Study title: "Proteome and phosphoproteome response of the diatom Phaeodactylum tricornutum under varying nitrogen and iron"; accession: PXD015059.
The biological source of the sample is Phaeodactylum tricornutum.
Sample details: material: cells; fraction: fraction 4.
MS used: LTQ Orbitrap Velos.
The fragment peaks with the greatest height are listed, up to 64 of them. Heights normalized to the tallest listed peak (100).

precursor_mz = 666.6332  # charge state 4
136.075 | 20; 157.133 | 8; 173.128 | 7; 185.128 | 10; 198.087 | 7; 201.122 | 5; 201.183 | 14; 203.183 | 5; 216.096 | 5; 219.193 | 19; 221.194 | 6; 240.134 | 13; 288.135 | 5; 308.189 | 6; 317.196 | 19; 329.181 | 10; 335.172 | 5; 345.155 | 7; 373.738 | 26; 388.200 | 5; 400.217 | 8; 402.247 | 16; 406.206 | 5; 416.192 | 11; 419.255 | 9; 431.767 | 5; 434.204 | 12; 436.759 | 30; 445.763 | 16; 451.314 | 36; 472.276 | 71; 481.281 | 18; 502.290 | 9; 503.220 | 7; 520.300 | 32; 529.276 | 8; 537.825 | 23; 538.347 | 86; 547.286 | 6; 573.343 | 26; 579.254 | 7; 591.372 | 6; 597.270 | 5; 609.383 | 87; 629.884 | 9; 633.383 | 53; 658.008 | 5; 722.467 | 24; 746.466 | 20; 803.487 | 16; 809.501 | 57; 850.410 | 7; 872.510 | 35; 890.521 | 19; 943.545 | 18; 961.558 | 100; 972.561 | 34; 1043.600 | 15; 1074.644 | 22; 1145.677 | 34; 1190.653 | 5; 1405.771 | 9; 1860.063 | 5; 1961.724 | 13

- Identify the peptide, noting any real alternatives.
  [+304.2054]-NTIIGSAIAIGGTFAYSLASK[+304.2054] (99%)

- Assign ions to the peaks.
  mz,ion
961.558,b7
609.383,y3
538.347,y2
809.501,y5
633.383,b3
451.314,y1
872.510,b6-H2O
1145.677,b9
972.561,y6
520.300,b2
722.467,y4
1074.644,b8
746.466,b4
136.075,imm(Y)
890.521,b6
943.545,b7-H2O
803.487,b5
1043.600,y7
185.128,AI internal
329.181,IGSA internal
419.255,b1
502.290,b2-H2O
157.133,AI-CO internal
173.128,SL-CO internal
198.087,GSA-H2O internal
591.372,y3-H2O
216.096,GSA internal
201.122,SL internal
1190.653,y8

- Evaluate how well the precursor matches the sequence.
  Theoretical m/z = 666.6362, thus error = -4.4 ppm.

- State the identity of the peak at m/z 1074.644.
  The ion observed at m/z 1074.644 is b8. It represents the first 8 residues (NTIIGSAI), charge 1+.

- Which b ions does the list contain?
  b1, b2, b3, b4, b5, b6, b7, b8 and b9.

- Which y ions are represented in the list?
  y1, y2, y3, y4, y5, y6, y7 and y8.